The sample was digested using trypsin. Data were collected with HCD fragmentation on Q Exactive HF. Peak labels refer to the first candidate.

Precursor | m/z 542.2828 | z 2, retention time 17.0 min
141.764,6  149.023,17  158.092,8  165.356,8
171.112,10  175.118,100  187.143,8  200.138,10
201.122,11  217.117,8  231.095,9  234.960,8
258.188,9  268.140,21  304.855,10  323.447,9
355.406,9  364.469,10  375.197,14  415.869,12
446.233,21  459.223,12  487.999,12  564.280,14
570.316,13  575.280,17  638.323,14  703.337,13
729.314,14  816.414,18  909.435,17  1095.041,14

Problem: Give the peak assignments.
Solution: [(175.118, "y1"), (375.197, "y3"), (446.233, "y4"), (575.280, "y5"), (703.337, "y6"), (816.414, "y7"), (268.140, "b2"), (638.323, "b5"), (909.435, "b8"), (158.092, "y1-NH3")]

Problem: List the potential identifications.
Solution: [-17.0265]-QRLQEAAER
Certainty: confident, 99%
Alternative assignments: none close

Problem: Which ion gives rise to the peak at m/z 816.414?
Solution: m/z 816.414, ion y7, the last 7 residues (LQEAAER), charge 1+.

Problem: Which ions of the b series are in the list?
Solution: b2, b5 and b8.